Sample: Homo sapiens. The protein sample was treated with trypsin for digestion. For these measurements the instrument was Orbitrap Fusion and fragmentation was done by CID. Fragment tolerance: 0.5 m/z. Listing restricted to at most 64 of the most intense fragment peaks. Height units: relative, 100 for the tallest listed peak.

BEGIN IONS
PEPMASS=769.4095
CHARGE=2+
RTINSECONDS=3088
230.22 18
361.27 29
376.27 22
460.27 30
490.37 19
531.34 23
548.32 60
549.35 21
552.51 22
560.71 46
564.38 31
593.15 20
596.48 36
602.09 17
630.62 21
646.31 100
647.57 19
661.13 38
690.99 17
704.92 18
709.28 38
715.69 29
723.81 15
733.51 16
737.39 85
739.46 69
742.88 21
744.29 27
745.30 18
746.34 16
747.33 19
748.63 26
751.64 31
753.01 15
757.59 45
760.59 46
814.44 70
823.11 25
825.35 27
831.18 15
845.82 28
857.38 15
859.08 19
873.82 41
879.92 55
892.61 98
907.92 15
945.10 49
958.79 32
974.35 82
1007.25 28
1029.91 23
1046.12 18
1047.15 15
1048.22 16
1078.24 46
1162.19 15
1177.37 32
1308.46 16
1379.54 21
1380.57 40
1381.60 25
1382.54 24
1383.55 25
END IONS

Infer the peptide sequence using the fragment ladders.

The precursor has m/z 769.4095 and charge 2+, which gives a neutral mass of 1536.804 Da.

Start at 19.018 (water plus a proton) and follow the y series from the C-terminus:
y1 376.27: +357.25 = K(+229.16)
y2 490.37: +114.10 = N
y ion 892.61: +402.24 = a gap, not read here
y ion 1007.25: +114.64 = D
y ion 1078.24: +70.99 = A
y ion 1177.37: +99.13 = V
From the last y ion to the whole peptide (MH+): 360.44 = M with the terminal +229.16

b series, read from the N-terminus, beginning at a proton (1.007):
b1 361.27: +360.26 = M with the terminal +229.16
b2 460.27: +99.00 = V
b3 531.34: +71.07 = A
b4 646.31: +114.97 = D

That gives (tmt)-MVAD[gap 402.24]NK(tmt); these steps do not settle the rest.

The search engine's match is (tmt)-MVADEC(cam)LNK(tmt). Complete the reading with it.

EC(cam)L accounts for the 402.24 gap (calc. 402.157).
The whole peptide comes to 1536.805 Da, against 1536.804 measured.

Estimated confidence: 0.99
Peaks accounted for: 361.27 -> b1, 376.27 -> y1, 460.27 -> b2, 490.37 -> y2, 531.34 -> b3, 646.31 -> b4, 760.59 -> p-H2O++, 892.61 -> y5, 1007.25 -> y6, 1078.24 -> y7, 1177.37 -> y8